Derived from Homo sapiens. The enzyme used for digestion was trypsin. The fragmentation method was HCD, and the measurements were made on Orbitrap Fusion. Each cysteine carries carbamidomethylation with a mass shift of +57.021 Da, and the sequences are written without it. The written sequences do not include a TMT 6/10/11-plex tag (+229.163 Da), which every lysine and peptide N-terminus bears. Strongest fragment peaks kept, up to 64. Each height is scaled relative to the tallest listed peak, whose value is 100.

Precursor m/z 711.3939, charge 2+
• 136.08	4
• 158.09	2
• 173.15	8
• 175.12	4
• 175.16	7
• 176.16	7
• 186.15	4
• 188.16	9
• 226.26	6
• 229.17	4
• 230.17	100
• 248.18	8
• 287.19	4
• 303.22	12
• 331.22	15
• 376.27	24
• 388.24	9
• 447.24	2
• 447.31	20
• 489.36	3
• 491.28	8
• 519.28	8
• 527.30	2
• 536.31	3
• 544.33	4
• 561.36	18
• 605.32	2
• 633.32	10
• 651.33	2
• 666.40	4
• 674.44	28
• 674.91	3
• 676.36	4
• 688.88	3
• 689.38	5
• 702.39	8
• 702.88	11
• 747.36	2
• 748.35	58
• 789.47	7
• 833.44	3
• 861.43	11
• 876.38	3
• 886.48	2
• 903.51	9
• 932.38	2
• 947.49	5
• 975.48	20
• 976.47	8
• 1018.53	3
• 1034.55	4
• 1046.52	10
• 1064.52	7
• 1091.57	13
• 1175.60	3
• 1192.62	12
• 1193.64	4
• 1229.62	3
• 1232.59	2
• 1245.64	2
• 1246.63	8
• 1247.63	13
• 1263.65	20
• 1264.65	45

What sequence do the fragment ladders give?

The precursor at m/z 711.3939 with charge 2+ has a neutral mass of 1420.773 Da.

y ladder from the C-terminus, baseline water + proton = 19.018:
y1 376.27: +357.25 = K(+229.16)
y2 447.31: +71.04 = A
y3 561.36: +114.05 = N
y4 674.44: +113.08 = L/I
y5 789.47: +115.03 = D
y6 903.51: +114.04 = N
y7 1034.55: +131.04 = M
y8 1091.57: +57.02 = G
Remaining mass between the last y ion and MH+: 330.21 = T with the terminal +229.16

b-ion series, N-terminus onward, starting at 1.007 (a proton):
b1 331.22: +330.21 = T with the terminal +229.16
b2 388.24: +57.02 = G
b3 519.28: +131.04 = M
b4 633.32: +114.04 = N
b5 748.35: +115.03 = D
b6 861.43: +113.08 = L/I
b7 975.48: +114.05 = N
b8 1046.52: +71.04 = A
Last b ion to whole peptide (MH+, less water): 357.25 = K(+229.16)

Record: peptide TGMNDLNAK, matched; mass 1420.775 Da, calculated. Telling L from I takes more than these masses.

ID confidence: 99%
Identified fragments: 230.17 [whole tag], 748.35 [b5], 674.44 [y4], 376.27 [y1], 975.48 [b7], 447.31 [y2], 561.36 [y3], 331.22 [b1], 1091.57 [y8], 303.22 [a1], 861.43 [b6], 702.88 [p-NH3++], 1046.52 [b8], 633.32 [b4], 388.24 [b2], 903.51 [y6], 491.28 [a3], 519.28 [b3], 702.39 [p-H2O++], 789.47 [y5], 947.49 [a7], 544.33 [y3-NH3], 1034.55 [y7], 833.44 [a6], 886.48 [y6-NH3]